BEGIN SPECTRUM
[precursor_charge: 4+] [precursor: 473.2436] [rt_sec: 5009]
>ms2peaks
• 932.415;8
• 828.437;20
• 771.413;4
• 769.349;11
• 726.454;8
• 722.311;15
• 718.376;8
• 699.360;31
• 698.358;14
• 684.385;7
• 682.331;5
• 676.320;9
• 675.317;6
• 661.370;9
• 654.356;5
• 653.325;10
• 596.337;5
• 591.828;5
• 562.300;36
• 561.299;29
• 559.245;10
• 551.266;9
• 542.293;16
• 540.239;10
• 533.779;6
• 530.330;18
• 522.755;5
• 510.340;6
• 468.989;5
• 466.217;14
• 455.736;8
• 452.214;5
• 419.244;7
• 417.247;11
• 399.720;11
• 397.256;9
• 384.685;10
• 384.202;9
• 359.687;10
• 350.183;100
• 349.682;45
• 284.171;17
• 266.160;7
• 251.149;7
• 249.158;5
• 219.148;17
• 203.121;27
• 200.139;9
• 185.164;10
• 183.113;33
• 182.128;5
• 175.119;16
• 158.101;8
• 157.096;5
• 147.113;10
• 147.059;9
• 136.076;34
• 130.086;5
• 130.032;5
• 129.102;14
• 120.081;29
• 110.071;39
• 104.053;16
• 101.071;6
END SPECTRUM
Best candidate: QVSDRAEYLGSC(+71.04)LLHK, about even
Precursor neutral mass: 1888.945 Da
Ion assignments:
- 147.113: y1
- 284.171: y2
- 397.256: y3
- 510.340: y4
- 684.385: y5
- 771.413: y6
- 828.437: y7
- 129.102: y1-H2O
- 130.086: y1-NH3
- 266.160: y2-H2O
- 769.349: b7-NH3
- 384.685: b7-H2O++
- 932.415: b8-NH3
- 466.217: b8-H2O++
- 522.755: b9-H2O++
- 551.266: b10-H2O++
- 101.071: a1
- 200.139: a2
- 468.989: p-NH3++++
- 110.071: immonium H
- 136.076: immonium Y

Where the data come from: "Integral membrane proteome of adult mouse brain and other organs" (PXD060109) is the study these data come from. The biological source of the sample is Mus musculus. Sample details: genotype: wild type; material: intestine; extract: integral membrane fraction (carbonate-extracted); time: adult. Proteolytic enzyme: trypsin.